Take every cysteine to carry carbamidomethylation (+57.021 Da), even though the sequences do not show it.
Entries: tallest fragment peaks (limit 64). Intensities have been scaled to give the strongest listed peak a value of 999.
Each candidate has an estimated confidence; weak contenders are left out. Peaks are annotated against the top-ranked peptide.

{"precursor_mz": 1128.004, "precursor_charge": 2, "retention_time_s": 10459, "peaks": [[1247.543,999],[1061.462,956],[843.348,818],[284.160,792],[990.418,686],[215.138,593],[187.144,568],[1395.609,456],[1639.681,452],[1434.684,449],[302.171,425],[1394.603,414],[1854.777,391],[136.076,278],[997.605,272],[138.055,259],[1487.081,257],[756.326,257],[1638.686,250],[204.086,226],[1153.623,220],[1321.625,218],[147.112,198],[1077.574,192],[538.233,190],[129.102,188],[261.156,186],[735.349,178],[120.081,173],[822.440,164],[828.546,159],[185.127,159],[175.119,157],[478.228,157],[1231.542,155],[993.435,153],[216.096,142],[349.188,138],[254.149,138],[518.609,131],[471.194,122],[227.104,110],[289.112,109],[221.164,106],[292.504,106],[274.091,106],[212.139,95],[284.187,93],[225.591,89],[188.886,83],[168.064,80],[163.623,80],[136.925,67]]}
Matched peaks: y1 +K (147.112), y3 +MA (349.188), y4 +E (478.228), y6 +YD (756.326), y7 +S (843.348), y8 +F (990.418), y9 +A (1061.462), y10 +W (1247.543), y11 +F (1394.603), y13 +DE (1638.686), b2 +TL (215.138), b3 +S (302.171), y1-H2O (129.102), b3-H2O (284.160), a2 (187.144), SQ internal (216.096), immonium F (120.081), immonium Y (136.076), y11 isotope (1395.609), y13 isotope (1639.681)
Best match: TLSVSQDEFWAFSYDEMAK selected as M+1 - fairly high
Molecular formula: C102H144N22O34S
Calculated monoisotopic mass: 2252.9936 Da
Species: Homo sapiens

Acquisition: The sample was obtained from Homo sapiens. Serum-free conditioned medium was filtered, concentrated (10 kDa cutoff), dissolved in urea/thiourea, reduced, alkylated, trypsin digested and desalted on C18 StageTips. 4 h gradient on a 50 cm C18 EasySpray column, Q Exactive top10 DDA. Experimental condition: material: conditioned medium (secretome); treatment: normoxia (21% oxygen); time: 24 h; medium: serum-free DMEM; method: SILAC (heavy R10/K8 and light R0/K0, mixed 1:1); silac mix: bone tropic heavy, parental light. The enzyme used for digestion was trypsin. The fragments were produced by HCD.